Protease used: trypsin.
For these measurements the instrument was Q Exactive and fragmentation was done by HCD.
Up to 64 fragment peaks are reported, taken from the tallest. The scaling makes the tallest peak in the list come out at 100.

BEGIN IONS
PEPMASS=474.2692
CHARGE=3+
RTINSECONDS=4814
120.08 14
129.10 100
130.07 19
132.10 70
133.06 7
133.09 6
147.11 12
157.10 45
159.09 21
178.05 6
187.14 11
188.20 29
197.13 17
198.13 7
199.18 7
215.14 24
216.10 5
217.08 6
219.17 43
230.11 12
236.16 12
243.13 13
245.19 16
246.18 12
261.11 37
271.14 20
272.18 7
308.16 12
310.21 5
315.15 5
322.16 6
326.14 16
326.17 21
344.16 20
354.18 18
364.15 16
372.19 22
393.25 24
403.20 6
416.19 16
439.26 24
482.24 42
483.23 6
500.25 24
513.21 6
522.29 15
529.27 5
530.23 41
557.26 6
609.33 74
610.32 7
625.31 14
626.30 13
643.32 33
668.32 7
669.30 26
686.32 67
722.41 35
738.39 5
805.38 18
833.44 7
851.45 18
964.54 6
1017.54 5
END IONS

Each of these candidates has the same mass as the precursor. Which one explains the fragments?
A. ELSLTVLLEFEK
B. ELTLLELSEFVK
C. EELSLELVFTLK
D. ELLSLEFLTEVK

The answer is B, ELTLLELSEFVK. The matched b and y ions number 3 for A, 10 for B, 1 for C and 3 for D.

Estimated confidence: 99%
Peak assignments:
120.08 → immonium F
129.10 → y_1-H2O
147.11 → y_1
197.13 → y_3^2
215.14 → a_2
243.13 → b_2
246.18 → y_2
326.17 → b_3-H2O
364.15 → internal SEF
393.25 → y_3
439.26 → b_4-H2O
522.29 → y_4
609.33 → y_5
722.41 → y_6
833.44 → y_7-H2O
851.45 → y_7
964.54 → y_8